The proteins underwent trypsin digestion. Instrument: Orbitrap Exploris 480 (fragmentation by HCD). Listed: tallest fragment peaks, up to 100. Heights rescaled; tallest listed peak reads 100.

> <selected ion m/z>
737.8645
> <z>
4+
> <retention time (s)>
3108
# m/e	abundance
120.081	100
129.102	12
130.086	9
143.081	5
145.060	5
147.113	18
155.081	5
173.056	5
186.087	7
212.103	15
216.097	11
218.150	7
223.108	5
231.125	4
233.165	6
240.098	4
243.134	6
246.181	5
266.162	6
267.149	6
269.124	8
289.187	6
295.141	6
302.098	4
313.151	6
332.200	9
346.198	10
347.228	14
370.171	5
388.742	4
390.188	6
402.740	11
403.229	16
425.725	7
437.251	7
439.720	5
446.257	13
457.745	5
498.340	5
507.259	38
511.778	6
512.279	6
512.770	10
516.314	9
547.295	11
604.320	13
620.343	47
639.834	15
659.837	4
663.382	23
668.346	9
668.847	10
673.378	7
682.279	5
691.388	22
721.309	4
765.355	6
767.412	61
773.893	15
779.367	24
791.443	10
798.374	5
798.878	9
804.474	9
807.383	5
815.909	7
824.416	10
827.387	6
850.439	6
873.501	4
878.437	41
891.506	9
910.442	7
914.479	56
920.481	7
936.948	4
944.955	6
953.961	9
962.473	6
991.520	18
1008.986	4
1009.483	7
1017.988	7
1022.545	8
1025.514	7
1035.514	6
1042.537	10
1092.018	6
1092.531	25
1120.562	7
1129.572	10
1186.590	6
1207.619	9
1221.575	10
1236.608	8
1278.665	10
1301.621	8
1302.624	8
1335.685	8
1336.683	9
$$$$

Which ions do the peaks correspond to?
120.08 is imm. F, 129.10 is y1-H2O, 130.09 is y1-NH3, 145.06 is GS internal, 147.11 is y1, 155.08 is GP internal, 173.06 is N[+0.9840]G internal, 186.09 is AN internal, 212.10 is PN internal, 216.10 is NT internal, 246.18 is y2, 266.16 is b2, 269.12 is GPN internal, 295.14 is PNT-H2O internal, 313.15 is PNT internal, 346.20 is b7++, 347.23 is y3, 370.17 is GPNT internal, 402.74 is b8++, 437.25 is b9-H2O++, 446.26 is b9++, 457.75 is y7++, 507.26 is y4, 511.78 is b10++, 512.28 is b10++ isotope, 512.77 is y8-H2O++, 547.30 is b11++, 604.32 is b12++, 620.34 is y5, 639.83 is b13++, 659.84 is b14-NH3++, 668.35 is b14++, 668.85 is b14++ isotope, 673.38 is b7-H2O, 691.39 is b7, 767.41 is y6, 773.89 is b16++, 798.37 is y14-H2O++, 798.88 is y14-NH3++, 804.47 is b8, 807.38 is y14++, 815.91 is b17-NH3++, 824.42 is b17++, 827.39 is y15-NH3++, 873.50 is b9-H2O, 891.51 is b9, 910.44 is b19++, 914.48 is y7, 944.96 is b20-H2O++, 953.96 is b20++, 1008.99 is b21-H2O++, 1009.48 is b21-NH3++, 1017.99 is b21++, 1022.55 is b10, 1025.51 is y8-NH3, 1042.54 is y8, 1129.57 is y9, 1186.59 is y10, 1207.62 is b12, 1278.67 is b13, 1301.62 is y11, 1302.62 is y11 isotope, 1335.69 is b14, 1336.68 is b14 isotope

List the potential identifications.
1. KHTGPGILSMANAGPNTN[+0.9840]GSQFFIC[+57.0215]TVK (prob. 99%)